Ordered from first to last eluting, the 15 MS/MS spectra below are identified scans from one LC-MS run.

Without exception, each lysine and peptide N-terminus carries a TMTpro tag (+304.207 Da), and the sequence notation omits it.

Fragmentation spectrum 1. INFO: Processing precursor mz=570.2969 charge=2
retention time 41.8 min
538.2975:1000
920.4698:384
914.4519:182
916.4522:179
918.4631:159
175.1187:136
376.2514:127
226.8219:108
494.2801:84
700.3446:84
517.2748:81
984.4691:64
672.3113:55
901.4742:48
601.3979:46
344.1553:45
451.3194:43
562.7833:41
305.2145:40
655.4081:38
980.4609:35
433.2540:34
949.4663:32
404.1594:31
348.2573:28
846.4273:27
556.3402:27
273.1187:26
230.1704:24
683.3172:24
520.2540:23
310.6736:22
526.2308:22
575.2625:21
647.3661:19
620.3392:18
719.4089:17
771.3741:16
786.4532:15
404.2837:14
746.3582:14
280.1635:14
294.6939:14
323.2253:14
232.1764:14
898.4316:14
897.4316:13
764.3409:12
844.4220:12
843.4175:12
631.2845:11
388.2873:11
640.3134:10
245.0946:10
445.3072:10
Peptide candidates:
#1 APM(ox)VMDR (prob. 90%)
Modifications: oxidation on M3
Theoretical neutral mass: 1138.5799 Da
Mass error: -0.6 ppm
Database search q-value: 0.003
Observed mass: 1138.579 Da
Annotation:
| m/z | ion |
|---|---|
| 175.1187 | y1 |
| 520.2540 | y4 |
| 764.3409 | y6 |
| 376.2514 | b1 |
| 620.3392 | b3 |
| 719.4089 | b4 |
| 273.1187 | y2-NH3 |
| 404.1594 | y3-NH3 |
| 700.3446 | y6-CH4SO |
| 556.3402 | b3-CH4SO |
| 655.4081 | b4-CH4SO |
| 786.4532 | b5-CH4SO |
| 901.4742 | b6-CH4SO |
| 348.2573 | a1 |
| 445.3072 | a2 |
| 538.2975 | precursor-CH4SO²⁺ |
| 305.2145 | tag ion |

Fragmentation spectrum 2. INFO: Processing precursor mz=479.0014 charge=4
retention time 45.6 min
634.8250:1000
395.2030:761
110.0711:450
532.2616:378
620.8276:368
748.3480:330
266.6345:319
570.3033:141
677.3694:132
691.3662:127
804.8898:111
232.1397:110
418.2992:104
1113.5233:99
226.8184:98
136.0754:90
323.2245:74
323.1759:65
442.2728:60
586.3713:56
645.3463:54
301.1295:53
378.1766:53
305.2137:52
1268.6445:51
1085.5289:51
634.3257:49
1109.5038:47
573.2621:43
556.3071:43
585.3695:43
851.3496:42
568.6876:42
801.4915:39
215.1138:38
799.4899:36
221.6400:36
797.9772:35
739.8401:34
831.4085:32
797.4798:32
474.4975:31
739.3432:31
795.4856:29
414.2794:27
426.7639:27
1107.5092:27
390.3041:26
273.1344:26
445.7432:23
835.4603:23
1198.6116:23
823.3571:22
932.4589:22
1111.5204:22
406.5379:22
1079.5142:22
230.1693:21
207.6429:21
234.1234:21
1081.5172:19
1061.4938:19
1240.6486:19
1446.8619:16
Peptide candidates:
#1 IYDRETGEIHYGR (prob. 99%)
Modifications: only the fixed ones
Theoretical neutral mass: 1911.9764 Da
Mass error: +0.1 ppm
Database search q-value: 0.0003
Observed mass: 1911.976 Da
Annotation:
| m/z | ion |
|---|---|
| 232.1397 | y2 |
| 395.2030 | y3 |
| 532.2616 | y4 |
| 266.6345 | y4²⁺ |
| 645.3463 | y5 |
| 323.1759 | y5²⁺ |
| 831.4085 | y7 |
| 932.4589 | y8 |
| 1061.4938 | y9 |
| 406.5379 | y10³⁺ |
| 748.3480 | y12²⁺ |
| 418.2992 | b1 |
| 570.3033 | b7²⁺ |
| 1268.6445 | b8 |
| 634.8250 | b8²⁺ |
| 691.3662 | b9²⁺ |
| 215.1138 | y2-NH3 |
| 378.1766 | y3-NH3 |
| 739.3432 | y12-H2O²⁺ |
| 739.8401 | y12-NH3²⁺ |
| 835.4603 | b4-NH3 |
| 390.3041 | a1 |
| 1240.6486 | a8 |
| 474.4975 | precursor-H2O⁴⁺ |
| 273.1344 | int HY-CO |
| 301.1295 | int HY |
| 110.0711 | H immonium |
| 136.0754 | Y immonium |
| 305.2137 | tag ion |

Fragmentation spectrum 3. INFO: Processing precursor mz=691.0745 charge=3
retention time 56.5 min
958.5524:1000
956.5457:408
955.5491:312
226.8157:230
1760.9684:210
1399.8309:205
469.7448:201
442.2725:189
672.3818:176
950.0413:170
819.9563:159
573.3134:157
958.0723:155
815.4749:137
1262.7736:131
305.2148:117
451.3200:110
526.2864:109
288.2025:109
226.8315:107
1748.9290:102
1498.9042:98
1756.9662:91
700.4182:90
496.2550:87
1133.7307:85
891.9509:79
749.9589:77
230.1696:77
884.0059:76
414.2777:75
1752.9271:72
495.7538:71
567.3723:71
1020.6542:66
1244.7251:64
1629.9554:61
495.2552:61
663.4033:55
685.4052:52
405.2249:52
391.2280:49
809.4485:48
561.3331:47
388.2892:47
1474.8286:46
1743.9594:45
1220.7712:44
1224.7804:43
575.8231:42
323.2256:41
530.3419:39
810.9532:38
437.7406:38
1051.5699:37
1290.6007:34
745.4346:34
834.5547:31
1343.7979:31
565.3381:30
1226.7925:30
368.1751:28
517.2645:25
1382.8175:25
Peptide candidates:
#1 HMVHELVSNLRK (prob. 99%)
Modifications: only the fixed ones
Theoretical neutral mass: 2070.2017 Da
Mass error: -0.0 ppm
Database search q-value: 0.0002
Observed mass: 2070.202 Da
Annotation:
| m/z | ion |
|---|---|
| 451.3200 | y1 |
| 834.5547 | y4 |
| 1020.6542 | y6 |
| 1133.7307 | y7 |
| 567.3723 | y7²⁺ |
| 1262.7736 | y8 |
| 1399.8309 | y9 |
| 700.4182 | y9²⁺ |
| 1498.9042 | y10 |
| 749.9589 | y10²⁺ |
| 1629.9554 | y11 |
| 815.4749 | y11²⁺ |
| 442.2725 | b1 |
| 573.3134 | b2 |
| 672.3818 | b3 |
| 809.4485 | b4 |
| 405.2249 | b4²⁺ |
| 469.7448 | b5²⁺ |
| 1051.5699 | b6 |
| 526.2864 | b6²⁺ |
| 575.8231 | b7²⁺ |
| 810.9532 | b11²⁺ |
| 1382.8175 | y9-NH3 |
| 414.2777 | a1 |
| 685.4052 | precursor-NH3³⁺ |
| 368.1751 | int MVH |
| 305.2148 | tag ion |

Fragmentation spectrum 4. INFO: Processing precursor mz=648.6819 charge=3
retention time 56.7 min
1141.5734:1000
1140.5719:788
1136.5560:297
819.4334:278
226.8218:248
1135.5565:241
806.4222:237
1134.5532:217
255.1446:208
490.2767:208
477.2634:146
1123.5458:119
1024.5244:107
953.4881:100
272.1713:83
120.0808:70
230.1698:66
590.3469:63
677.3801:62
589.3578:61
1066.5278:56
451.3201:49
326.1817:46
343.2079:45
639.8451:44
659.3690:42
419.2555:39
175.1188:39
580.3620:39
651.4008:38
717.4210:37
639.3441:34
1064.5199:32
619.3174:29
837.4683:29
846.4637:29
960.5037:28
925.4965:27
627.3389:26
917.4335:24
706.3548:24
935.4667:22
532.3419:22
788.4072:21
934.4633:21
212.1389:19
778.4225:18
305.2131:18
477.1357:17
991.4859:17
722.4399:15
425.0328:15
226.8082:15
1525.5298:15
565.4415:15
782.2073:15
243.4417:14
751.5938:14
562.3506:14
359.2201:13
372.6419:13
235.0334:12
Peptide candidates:
#1 NLGQENFDAAEK (prob. 90%)
Modifications: only the fixed ones
Theoretical neutral mass: 1943.0246 Da
Mass error: -0.3 ppm
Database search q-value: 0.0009
Observed mass: 1943.024 Da
Annotation:
| m/z | ion |
|---|---|
| 451.3201 | y1 |
| 580.3620 | y2 |
| 651.4008 | y3 |
| 722.4399 | y4 |
| 837.4683 | y5 |
| 419.2555 | b1 |
| 532.3419 | b2 |
| 589.3578 | b3 |
| 717.4210 | b4 |
| 846.4637 | b5 |
| 960.5037 | b6 |
| 562.3506 | y2-H2O |
| 120.0808 | F immonium |
| 305.2131 | tag ion |
Apparently also in the isolation window: GDISEFAPR [z=2] - y1 175.1188, y2 272.1713, y3 343.2079, b2 477.2634, y4 490.2767, b3 590.3469, y5 619.3174, b4 677.3801, y6 706.3548, b5 806.4222, y7 819.4334, y8 934.4633, b6 953.4881, b7 1024.5244

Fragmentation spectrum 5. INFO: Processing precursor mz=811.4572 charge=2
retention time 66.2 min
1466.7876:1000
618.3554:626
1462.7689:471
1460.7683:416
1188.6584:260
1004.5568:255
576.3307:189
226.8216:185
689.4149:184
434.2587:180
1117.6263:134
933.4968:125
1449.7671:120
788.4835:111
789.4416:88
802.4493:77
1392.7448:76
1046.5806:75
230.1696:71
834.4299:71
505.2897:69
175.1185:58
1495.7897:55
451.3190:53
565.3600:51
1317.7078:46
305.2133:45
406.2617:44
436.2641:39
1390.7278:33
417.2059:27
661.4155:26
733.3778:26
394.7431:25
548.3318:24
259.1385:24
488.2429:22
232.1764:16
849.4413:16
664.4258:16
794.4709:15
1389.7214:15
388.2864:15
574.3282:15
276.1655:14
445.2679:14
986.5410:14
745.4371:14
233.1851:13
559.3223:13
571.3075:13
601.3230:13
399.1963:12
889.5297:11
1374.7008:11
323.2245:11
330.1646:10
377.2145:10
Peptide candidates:
#1 EAAIVTDIAGTTR (prob. 99%)
Modifications: only the fixed ones
Theoretical neutral mass: 1620.9007 Da
Mass error: -0.6 ppm
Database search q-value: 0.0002
Observed mass: 1620.900 Da
Annotation:
| m/z | ion |
|---|---|
| 175.1185 | y1 |
| 276.1655 | y2 |
| 377.2145 | y3 |
| 618.3554 | y6 |
| 733.3778 | y7 |
| 834.4299 | y8 |
| 933.4968 | y9 |
| 1046.5806 | y10 |
| 434.2587 | b1 |
| 505.2897 | b2 |
| 576.3307 | b3 |
| 689.4149 | b4 |
| 788.4835 | b5 |
| 889.5297 | b6 |
| 1004.5568 | b7 |
| 259.1385 | y2-NH3 |
| 417.2059 | y4-NH3 |
| 488.2429 | y5-NH3 |
| 601.3230 | y6-NH3 |
| 986.5410 | b7-H2O |
| 406.2617 | a1 |
| 548.3318 | a3 |
| 661.4155 | a4 |
| 802.4493 | precursor-H2O²⁺ |
| 330.1646 | int TDI |
| 305.2133 | tag ion |

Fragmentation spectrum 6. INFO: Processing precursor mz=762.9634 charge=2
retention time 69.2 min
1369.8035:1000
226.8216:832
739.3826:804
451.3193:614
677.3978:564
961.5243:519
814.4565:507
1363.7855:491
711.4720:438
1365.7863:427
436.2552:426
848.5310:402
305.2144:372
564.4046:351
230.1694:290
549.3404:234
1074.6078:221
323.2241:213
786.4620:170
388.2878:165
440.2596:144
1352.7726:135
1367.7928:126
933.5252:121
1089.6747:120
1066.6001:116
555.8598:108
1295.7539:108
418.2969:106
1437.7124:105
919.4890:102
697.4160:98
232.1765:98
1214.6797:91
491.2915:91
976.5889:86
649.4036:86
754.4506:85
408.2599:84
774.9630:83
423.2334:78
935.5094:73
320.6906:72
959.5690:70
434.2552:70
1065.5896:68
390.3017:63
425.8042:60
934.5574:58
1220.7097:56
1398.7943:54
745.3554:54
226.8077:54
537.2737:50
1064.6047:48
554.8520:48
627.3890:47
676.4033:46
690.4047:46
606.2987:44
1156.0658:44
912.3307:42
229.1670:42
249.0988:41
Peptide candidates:
#1 MLQHFIK (prob. 99%)
Modifications: only the fixed ones
Theoretical neutral mass: 1523.9143 Da
Mass error: -1.4 ppm
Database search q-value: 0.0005
Observed mass: 1523.912 Da
Annotation:
| m/z | ion |
|---|---|
| 451.3193 | y1 |
| 564.4046 | y2 |
| 711.4720 | y3 |
| 848.5310 | y4 |
| 976.5889 | y5 |
| 1089.6747 | y6 |
| 436.2552 | b1 |
| 549.3404 | b2 |
| 677.3978 | b3 |
| 814.4565 | b4 |
| 961.5243 | b5 |
| 1074.6078 | b6 |
| 959.5690 | y5-NH3 |
| 408.2599 | a1 |
| 649.4036 | a3 |
| 786.4620 | a4 |
| 933.5252 | a5 |
| 754.4506 | precursor-NH3²⁺ |
| 305.2144 | tag ion |

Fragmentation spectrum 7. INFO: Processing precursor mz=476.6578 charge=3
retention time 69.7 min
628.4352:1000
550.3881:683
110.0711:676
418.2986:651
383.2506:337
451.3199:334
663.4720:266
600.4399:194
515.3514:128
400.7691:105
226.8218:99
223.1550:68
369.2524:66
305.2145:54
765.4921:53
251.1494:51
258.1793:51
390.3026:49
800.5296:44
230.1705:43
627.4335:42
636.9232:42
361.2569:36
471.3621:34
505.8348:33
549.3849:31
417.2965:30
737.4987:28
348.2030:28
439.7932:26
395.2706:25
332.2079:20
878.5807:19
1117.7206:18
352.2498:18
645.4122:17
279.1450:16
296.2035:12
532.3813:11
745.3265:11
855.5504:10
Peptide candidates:
#1 LPIHIVK (prob. 99%)
Modifications: only the fixed ones
Theoretical neutral mass: 1426.9521 Da
Mass error: -0.4 ppm
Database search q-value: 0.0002
Observed mass: 1426.952 Da
Annotation:
| m/z | ion |
|---|---|
| 451.3199 | y1 |
| 550.3881 | y2 |
| 663.4720 | y3 |
| 800.5296 | y4 |
| 400.7691 | y4²⁺ |
| 505.8348 | y6²⁺ |
| 418.2986 | b1 |
| 515.3514 | b2 |
| 628.4352 | b3 |
| 765.4921 | b4 |
| 383.2506 | b4²⁺ |
| 878.5807 | b5 |
| 439.7932 | b5²⁺ |
| 532.3813 | y2-H2O |
| 390.3026 | a1 |
| 600.4399 | a3 |
| 737.4987 | a4 |
| 223.1550 | int IH-CO |
| 251.1494 | int IH |
| 348.2030 | int PIH |
| 110.0711 | H immonium |
| 305.2145 | tag ion |

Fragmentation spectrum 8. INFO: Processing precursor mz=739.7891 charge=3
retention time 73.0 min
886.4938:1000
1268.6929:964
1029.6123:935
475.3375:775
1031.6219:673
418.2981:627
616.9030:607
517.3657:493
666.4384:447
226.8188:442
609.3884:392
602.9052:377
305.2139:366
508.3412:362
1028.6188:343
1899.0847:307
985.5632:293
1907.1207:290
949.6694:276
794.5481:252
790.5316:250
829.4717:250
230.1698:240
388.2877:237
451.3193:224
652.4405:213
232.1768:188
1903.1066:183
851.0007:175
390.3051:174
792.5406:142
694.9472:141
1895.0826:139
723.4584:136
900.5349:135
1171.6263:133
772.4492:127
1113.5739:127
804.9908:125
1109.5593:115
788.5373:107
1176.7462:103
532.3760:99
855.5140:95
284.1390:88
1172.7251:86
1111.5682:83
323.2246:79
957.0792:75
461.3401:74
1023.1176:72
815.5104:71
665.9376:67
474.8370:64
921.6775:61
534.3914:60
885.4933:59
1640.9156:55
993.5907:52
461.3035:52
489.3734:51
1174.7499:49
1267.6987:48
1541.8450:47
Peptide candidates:
#1 LVKPWVGGYTGK (prob. 99%)
Modifications: only the fixed ones
Theoretical neutral mass: 2216.3503 Da
Mass error: -2.2 ppm
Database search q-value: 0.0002
Observed mass: 2216.345 Da
Annotation:
| m/z | ion |
|---|---|
| 451.3193 | y1 |
| 508.3412 | y2 |
| 609.3884 | y3 |
| 772.4492 | y4 |
| 829.4717 | y5 |
| 886.4938 | y6 |
| 985.5632 | y7 |
| 1268.6929 | y9 |
| 851.0007 | y10²⁺ |
| 900.5349 | y11²⁺ |
| 418.2981 | b1 |
| 517.3657 | b2 |
| 949.6694 | b3 |
| 475.3375 | b3²⁺ |
| 616.9030 | b5²⁺ |
| 666.4384 | b6²⁺ |
| 694.9472 | b7²⁺ |
| 723.4584 | b8²⁺ |
| 804.9908 | b9²⁺ |
| 855.5140 | b10²⁺ |
| 390.3051 | a1 |
| 489.3734 | a2 |
| 921.6775 | a3 |
| 284.1390 | int PW |
| 532.3760 | int VK |
| 815.5104 | int VKPW |
| 305.2139 | tag ion |

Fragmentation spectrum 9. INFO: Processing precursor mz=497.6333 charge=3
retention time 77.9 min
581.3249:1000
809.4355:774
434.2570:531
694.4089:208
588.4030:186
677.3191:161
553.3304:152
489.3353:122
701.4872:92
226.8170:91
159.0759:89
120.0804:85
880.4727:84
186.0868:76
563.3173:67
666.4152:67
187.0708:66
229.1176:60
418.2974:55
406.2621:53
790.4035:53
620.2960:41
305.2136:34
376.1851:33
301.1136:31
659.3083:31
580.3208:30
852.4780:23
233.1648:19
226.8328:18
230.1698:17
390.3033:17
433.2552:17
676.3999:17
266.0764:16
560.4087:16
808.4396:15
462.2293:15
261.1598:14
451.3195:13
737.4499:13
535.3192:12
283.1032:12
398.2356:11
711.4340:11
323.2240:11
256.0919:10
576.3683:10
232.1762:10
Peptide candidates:
#1 IAVLLGGTSAER (prob. 99%)
Modifications: only the fixed ones
Theoretical neutral mass: 1489.8789 Da
Mass error: -0.5 ppm
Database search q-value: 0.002
Observed mass: 1489.878 Da
Annotation:
| m/z | ion |
|---|---|
| 462.2293 | y4 |
| 620.2960 | y6 |
| 677.3191 | y7 |
| 790.4035 | y8 |
| 418.2974 | b1 |
| 489.3353 | b2 |
| 588.4030 | b3 |
| 701.4872 | b4 |
| 659.3083 | y7-H2O |
| 390.3033 | a1 |
| 560.4087 | a3 |
| 305.2136 | tag ion |

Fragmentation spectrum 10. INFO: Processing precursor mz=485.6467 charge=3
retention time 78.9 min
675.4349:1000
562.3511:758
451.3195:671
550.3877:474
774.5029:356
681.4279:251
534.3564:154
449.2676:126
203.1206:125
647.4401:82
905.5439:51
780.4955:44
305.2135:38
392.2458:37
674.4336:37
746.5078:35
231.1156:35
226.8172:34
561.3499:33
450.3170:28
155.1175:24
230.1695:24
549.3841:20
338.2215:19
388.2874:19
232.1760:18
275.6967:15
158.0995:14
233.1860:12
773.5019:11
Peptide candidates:
#1 SGLLVMVK (prob. 99%)
Modifications: only the fixed ones
Theoretical neutral mass: 1453.9188 Da
Mass error: -0.3 ppm
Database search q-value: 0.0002
Observed mass: 1453.918 Da
Annotation:
| m/z | ion |
|---|---|
| 451.3195 | y1 |
| 550.3877 | y2 |
| 275.6967 | y2²⁺ |
| 681.4279 | y3 |
| 780.4955 | y4 |
| 392.2458 | b1 |
| 449.2676 | b2 |
| 562.3511 | b3 |
| 675.4349 | b4 |
| 774.5029 | b5 |
| 905.5439 | b6 |
| 534.3564 | a3 |
| 647.4401 | a4 |
| 746.5078 | a5 |
| 203.1206 | int VM-CO |
| 231.1156 | int VM |
| 305.2135 | tag ion |

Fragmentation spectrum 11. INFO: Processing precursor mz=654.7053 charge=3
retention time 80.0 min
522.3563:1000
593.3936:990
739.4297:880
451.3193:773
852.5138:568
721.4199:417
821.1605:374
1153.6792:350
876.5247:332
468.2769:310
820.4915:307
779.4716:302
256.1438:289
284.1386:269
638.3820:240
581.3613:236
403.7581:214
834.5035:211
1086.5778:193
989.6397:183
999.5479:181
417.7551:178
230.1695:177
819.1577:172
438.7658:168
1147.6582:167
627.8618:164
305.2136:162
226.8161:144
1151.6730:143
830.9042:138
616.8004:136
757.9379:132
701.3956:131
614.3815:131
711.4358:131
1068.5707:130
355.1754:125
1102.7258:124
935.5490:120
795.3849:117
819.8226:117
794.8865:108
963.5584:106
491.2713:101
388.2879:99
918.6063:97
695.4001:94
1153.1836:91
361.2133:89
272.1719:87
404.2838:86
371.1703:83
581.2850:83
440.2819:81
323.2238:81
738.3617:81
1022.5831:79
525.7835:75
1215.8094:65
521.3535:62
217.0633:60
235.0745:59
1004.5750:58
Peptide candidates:
#1 YLGTIM(ox)SPWAAK (prob. 99%)
Modifications: oxidation on M6
Theoretical neutral mass: 1961.0942 Da
Mass error: -0.0 ppm
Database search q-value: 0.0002
Observed mass: 1961.094 Da
Annotation:
| m/z | ion |
|---|---|
| 451.3193 | y1 |
| 522.3563 | y2 |
| 593.3936 | y3 |
| 779.4716 | y4 |
| 876.5247 | y5 |
| 438.7658 | y5²⁺ |
| 963.5584 | y6 |
| 468.2769 | b1 |
| 581.3613 | b2 |
| 638.3820 | b3 |
| 739.4297 | b4 |
| 852.5138 | b5 |
| 999.5479 | b6 |
| 1086.5778 | b7 |
| 721.4199 | b4-H2O |
| 834.5035 | b5-H2O |
| 935.5490 | b6-CH4SO |
| 1022.5831 | b7-CH4SO |
| 1068.5707 | b7-H2O |
| 440.2819 | a1 |
| 711.4358 | a4 |
| 217.0633 | int M(ox)S-H2O |
| 235.0745 | int M(ox)S |
| 256.1438 | int PW-CO |
| 284.1386 | int PW |
| 355.1754 | int PWA |
| 371.1703 | int SPW |
| 305.2136 | tag ion |
Apparently also in the isolation window: VESSKDFLIATLKPR [z=4] - y2 272.1719, y5 918.6063, y6 989.6397, y7 1102.7258, y8 1215.8094

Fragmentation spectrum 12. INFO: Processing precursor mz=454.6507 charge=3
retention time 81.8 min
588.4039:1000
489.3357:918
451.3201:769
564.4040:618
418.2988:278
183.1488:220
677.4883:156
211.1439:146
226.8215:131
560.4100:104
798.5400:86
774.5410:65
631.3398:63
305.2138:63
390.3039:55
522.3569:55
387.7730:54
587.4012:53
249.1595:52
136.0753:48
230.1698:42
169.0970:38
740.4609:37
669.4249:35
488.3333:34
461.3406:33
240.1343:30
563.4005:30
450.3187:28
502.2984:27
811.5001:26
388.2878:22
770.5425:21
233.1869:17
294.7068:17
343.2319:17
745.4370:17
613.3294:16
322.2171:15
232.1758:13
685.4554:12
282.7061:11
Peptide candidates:
#1 LAVPLIK (prob. 99%)
Modifications: only the fixed ones
Theoretical neutral mass: 1360.9303 Da
Mass error: -0.0 ppm
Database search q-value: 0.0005
Observed mass: 1360.930 Da
Annotation:
| m/z | ion |
|---|---|
| 451.3201 | y1 |
| 564.4040 | y2 |
| 282.7061 | y2²⁺ |
| 677.4883 | y3 |
| 774.5410 | y4 |
| 387.7730 | y4²⁺ |
| 418.2988 | b1 |
| 489.3357 | b2 |
| 588.4039 | b3 |
| 685.4554 | b4 |
| 798.5400 | b5 |
| 390.3039 | a1 |
| 461.3406 | a2 |
| 560.4100 | a3 |
| 770.5425 | a5 |
| 183.1488 | int PL-CO |
| 211.1439 | int PL |
| 305.2138 | tag ion |

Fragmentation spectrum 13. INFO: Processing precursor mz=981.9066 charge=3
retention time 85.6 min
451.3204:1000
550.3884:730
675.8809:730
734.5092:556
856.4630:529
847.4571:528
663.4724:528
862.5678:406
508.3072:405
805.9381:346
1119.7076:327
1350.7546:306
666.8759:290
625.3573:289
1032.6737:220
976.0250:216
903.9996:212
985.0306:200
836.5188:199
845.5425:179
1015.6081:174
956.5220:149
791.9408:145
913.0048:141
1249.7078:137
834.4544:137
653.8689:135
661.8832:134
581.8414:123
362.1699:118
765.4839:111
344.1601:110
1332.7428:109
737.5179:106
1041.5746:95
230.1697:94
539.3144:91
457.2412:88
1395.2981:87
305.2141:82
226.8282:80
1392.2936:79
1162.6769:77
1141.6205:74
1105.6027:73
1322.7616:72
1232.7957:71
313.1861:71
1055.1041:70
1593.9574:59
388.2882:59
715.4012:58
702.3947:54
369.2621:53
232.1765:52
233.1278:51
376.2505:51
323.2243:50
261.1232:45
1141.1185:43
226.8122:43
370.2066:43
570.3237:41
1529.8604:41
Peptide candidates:
#1 KYDFSTPYTISGIQALVK (prob. 99%)
Modifications: only the fixed ones
Theoretical neutral mass: 2942.6939 Da
Mass error: +1.4 ppm
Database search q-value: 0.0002
Observed mass: 2942.698 Da
Annotation:
| m/z | ion |
|---|---|
| 451.3204 | y1 |
| 550.3884 | y2 |
| 663.4724 | y3 |
| 734.5092 | y4 |
| 862.5678 | y5 |
| 1032.6737 | y7 |
| 1119.7076 | y8 |
| 1232.7957 | y9 |
| 1593.9574 | y12 |
| 737.5179 | b1 |
| 369.2621 | b1²⁺ |
| 1015.6081 | b3 |
| 508.3072 | b3²⁺ |
| 1162.6769 | b4 |
| 581.8414 | b4²⁺ |
| 1249.7078 | b5 |
| 625.3573 | b5²⁺ |
| 1350.7546 | b6 |
| 675.8809 | b6²⁺ |
| 805.9381 | b8²⁺ |
| 856.4630 | b9²⁺ |
| 913.0048 | b10²⁺ |
| 956.5220 | b11²⁺ |
| 985.0306 | b12²⁺ |
| 1041.5746 | b13²⁺ |
| 1105.6027 | b14²⁺ |
| 1141.1185 | b15²⁺ |
| 845.5425 | y5-NH3 |
| 1332.7428 | b6-H2O |
| 666.8759 | b6-H2O²⁺ |
| 715.4012 | b7-H2O²⁺ |
| 847.4571 | b9-H2O²⁺ |
| 903.9996 | b10-H2O²⁺ |
| 976.0250 | b12-H2O²⁺ |
| 1322.7616 | a6 |
| 233.1278 | int PY-CO |
| 261.1232 | int PY |
| 313.1861 | int IQA |
| 344.1601 | int TPY-H2O |
| 362.1699 | int TPY |
| 370.2066 | int GIQA |
| 305.2141 | tag ion |
| 1141.6205 | b15²⁺+i |

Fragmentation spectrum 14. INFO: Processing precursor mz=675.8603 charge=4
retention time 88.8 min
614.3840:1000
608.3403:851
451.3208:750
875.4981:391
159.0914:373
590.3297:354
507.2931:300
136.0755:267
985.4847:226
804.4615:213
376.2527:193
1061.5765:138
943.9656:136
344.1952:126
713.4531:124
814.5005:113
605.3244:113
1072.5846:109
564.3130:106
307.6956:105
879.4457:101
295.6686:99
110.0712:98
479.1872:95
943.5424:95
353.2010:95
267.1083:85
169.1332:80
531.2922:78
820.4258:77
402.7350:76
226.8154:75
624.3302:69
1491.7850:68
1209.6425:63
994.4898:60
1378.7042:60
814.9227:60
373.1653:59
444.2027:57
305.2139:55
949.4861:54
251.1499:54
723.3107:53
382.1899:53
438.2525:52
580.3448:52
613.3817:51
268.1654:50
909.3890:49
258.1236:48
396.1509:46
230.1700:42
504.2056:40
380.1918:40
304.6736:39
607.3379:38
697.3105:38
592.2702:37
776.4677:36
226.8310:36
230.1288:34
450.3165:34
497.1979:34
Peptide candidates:
#1 AMTPVAWWMLHEETVYK (prob. 99%)
Modifications: only the fixed ones
Theoretical neutral mass: 2699.4101 Da
Mass error: +0.7 ppm
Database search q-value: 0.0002
Observed mass: 2699.412 Da
Annotation:
| m/z | ion |
|---|---|
| 451.3208 | y1 |
| 614.3840 | y2 |
| 307.6956 | y2²⁺ |
| 713.4531 | y3 |
| 814.5005 | y4 |
| 943.5424 | y5 |
| 1072.5846 | y6 |
| 1209.6425 | y7 |
| 605.3244 | y7²⁺ |
| 820.4258 | y10²⁺ |
| 376.2527 | b1 |
| 507.2931 | b2 |
| 608.3403 | b3 |
| 804.4615 | b5 |
| 875.4981 | b6 |
| 1061.5765 | b7 |
| 1378.7042 | b9 |
| 1491.7850 | b10 |
| 814.9227 | b11²⁺ |
| 879.4457 | b12²⁺ |
| 943.9656 | b13²⁺ |
| 994.4898 | b14²⁺ |
| 590.3297 | b3-H2O |
| 985.4847 | b14-H2O²⁺ |
| 580.3448 | a3 |
| 776.4677 | a5 |
| 230.1288 | int AW-CO |
| 251.1499 | int LH |
| 258.1236 | int AW |
| 267.1083 | int HE |
| 268.1654 | int PVA |
| 373.1653 | int WW |
| 380.1918 | int LHE |
| 382.1899 | int MLH |
| 396.1509 | int HEE |
| 444.2027 | int AWW |
| 497.1979 | int HEET |
| 504.2056 | int WWM |
| 110.0712 | H immonium |
| 136.0755 | Y immonium |
| 159.0914 | W immonium |
| 305.2139 | tag ion |

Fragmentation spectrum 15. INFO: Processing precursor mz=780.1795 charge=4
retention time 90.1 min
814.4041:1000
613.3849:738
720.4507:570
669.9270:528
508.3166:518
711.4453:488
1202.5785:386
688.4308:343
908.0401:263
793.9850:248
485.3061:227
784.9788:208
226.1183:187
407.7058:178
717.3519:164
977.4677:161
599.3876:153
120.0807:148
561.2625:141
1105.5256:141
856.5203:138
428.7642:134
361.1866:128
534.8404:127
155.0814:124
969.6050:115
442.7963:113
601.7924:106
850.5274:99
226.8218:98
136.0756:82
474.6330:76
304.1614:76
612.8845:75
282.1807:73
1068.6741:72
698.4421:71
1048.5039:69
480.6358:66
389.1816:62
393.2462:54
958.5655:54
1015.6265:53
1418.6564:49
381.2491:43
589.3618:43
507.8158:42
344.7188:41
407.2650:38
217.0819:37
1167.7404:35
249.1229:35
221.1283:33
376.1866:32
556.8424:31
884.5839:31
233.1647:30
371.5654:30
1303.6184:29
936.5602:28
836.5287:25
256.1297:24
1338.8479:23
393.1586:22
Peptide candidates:
#1 FKMPIITFIDTPGAYPGVGAEER (prob. 99%)
Modifications: only the fixed ones
Theoretical neutral mass: 3116.6866 Da
Mass error: +0.7 ppm
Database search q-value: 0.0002
Observed mass: 3116.689 Da
Annotation:
| m/z | ion |
|---|---|
| 304.1614 | y2 |
| 561.2625 | y5 |
| 717.3519 | y7 |
| 814.4041 | y8 |
| 407.7058 | y8²⁺ |
| 977.4677 | y9 |
| 1048.5039 | y10 |
| 1105.5256 | y11 |
| 1202.5785 | y12 |
| 601.7924 | y12²⁺ |
| 1303.6184 | y13 |
| 1418.6564 | y14 |
| 884.5839 | b2 |
| 442.7963 | b2²⁺ |
| 1015.6265 | b3 |
| 508.3166 | b3²⁺ |
| 556.8424 | b4²⁺ |
| 613.3849 | b5²⁺ |
| 1338.8479 | b6 |
| 669.9270 | b6²⁺ |
| 720.4507 | b7²⁺ |
| 793.9850 | b8²⁺ |
| 850.5274 | b9²⁺ |
| 908.0401 | b10²⁺ |
| 958.5655 | b11²⁺ |
| 711.4453 | b7-H2O²⁺ |
| 784.9788 | b8-H2O²⁺ |
| 155.0814 | int PG |
| 217.0819 | int DT |
| 221.1283 | int TF-CO |
| 226.1183 | int PGA |
| 249.1229 | int TF |
| 256.1297 | int TPG |
| 376.1866 | int FID |
| 389.1816 | int PGAY |
| 120.0807 | F immonium |
| 136.0756 | Y immonium |

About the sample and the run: The proteins had been digested by trypsin. Acquisition was done on Orbitrap Fusion Lumos.